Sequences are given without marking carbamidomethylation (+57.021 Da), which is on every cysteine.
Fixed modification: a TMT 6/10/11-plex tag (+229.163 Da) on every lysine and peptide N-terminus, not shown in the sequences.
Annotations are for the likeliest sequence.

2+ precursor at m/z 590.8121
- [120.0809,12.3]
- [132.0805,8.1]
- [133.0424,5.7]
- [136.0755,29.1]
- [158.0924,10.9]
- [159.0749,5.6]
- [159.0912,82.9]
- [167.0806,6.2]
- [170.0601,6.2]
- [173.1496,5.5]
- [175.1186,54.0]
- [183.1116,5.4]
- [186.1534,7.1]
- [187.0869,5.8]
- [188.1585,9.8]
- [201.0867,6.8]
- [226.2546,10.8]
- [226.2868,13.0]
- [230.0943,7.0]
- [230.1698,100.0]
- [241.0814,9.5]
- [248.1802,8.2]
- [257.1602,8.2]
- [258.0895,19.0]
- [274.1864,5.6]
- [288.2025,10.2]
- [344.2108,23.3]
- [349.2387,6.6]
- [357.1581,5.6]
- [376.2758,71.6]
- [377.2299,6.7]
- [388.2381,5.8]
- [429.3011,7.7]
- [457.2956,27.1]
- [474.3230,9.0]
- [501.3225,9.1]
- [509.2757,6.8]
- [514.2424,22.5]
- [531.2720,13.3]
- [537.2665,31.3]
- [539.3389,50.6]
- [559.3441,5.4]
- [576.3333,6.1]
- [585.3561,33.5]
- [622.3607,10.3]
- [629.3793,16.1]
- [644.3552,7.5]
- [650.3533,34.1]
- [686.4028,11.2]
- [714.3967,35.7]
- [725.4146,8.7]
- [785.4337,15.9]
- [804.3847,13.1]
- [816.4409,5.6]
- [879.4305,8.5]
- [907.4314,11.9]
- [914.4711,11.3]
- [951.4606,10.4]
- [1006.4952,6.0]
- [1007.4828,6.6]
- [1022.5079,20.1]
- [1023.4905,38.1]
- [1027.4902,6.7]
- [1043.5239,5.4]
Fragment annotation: 230.1698 -> cleaved tag, 175.1186 -> y(1), 650.3533 -> b(3), 537.2665 -> b(2), 514.2424 -> y(4)-NH3, 531.2720 -> y(4), 804.3847 -> y(6), 120.0809 -> imm(F), 907.4314 -> b(5), 158.0924 -> y(1)-NH3, 622.3607 -> a(3), 257.1602 -> y(2)-NH3, 644.3552 -> y(5), 509.2757 -> a(2), 349.2387 -> a(1), 1006.4952 -> b(6), 133.0424 -> imm(C(cam)), 274.1864 -> y(2), 357.1581 -> int. PCV
Peptide matches:
1. FCLPCVR (prob. 0.98)
Modified residues: only the fixed ones
Formula: C49[13C]4H86N13[15N]O12S2
Theoretical neutral mass: 1179.6096 Da
Matched intensity: 34%
Bond coverage: 5 of 6
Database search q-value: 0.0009
Protein's organism: Homo sapiens
Precursor neutral mass: 1179.610 Da
Order taken from the database: P4-C5

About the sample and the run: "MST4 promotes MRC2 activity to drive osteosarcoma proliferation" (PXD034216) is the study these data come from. Source organism: Homo sapiens. Experimental condition: strain: SaOS-2; material: osteosarcoma cells; tmt mix: MST4 overexpression and empty vector control, three replicates each. The digestion used trypsin. The instrument in this experiment was Orbitrap Fusion; ions were fragmented by HCD.